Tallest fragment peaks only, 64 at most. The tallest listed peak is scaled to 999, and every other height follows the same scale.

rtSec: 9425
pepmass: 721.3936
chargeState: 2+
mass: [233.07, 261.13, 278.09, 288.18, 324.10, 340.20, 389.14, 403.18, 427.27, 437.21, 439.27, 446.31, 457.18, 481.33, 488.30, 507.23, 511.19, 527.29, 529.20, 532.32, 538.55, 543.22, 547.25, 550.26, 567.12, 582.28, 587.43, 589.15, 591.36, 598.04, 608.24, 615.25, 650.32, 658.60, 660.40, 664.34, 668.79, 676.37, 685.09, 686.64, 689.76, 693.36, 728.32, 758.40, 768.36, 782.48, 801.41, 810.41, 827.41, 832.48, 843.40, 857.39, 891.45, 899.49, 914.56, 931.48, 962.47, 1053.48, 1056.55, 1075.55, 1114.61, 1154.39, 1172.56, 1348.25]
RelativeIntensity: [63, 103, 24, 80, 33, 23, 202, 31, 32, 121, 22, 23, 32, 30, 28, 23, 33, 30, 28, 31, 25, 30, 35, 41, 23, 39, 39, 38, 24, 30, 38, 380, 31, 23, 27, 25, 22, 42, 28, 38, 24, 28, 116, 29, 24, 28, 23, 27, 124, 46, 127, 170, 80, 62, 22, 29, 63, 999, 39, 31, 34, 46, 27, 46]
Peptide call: FLQPLDIPDDIR 0.99
PTMs: none
Calculated monoisotopic mass: 1440.7613 Da
Precursor error: +7.9 ppm
Bond coverage: 7 of 11
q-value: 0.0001
Measured neutral mass: 1440.773 Da
Order not fixed by the main ion series: F1-L2, P4-L5, P8-D9, I11-R12
Fragment annotation: 1053.48: y9, 615.25: y5, 389.14: b3, 843.40: y7, 827.41: b7, 728.32: y6, 261.13: b2, 288.18: y2, 233.07: a2, 1154.39: b10, 582.28: b5-NH3, 403.18: y3, 527.29: y9++, 810.41: b7-NH3, 591.36: y10++

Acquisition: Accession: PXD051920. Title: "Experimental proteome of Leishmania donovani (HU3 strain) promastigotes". Sample organism: Leishmania donovani. Sample details: strain: HU3; material: promastigote cells; time: mid-logarithmic growth phase; medium: RPMI with 10% fetal bovine serum and hemin. Protease used: trypsin. Spectra from LTQ Orbitrap Velos. Fragment m/z values are accurate only to about 0.5.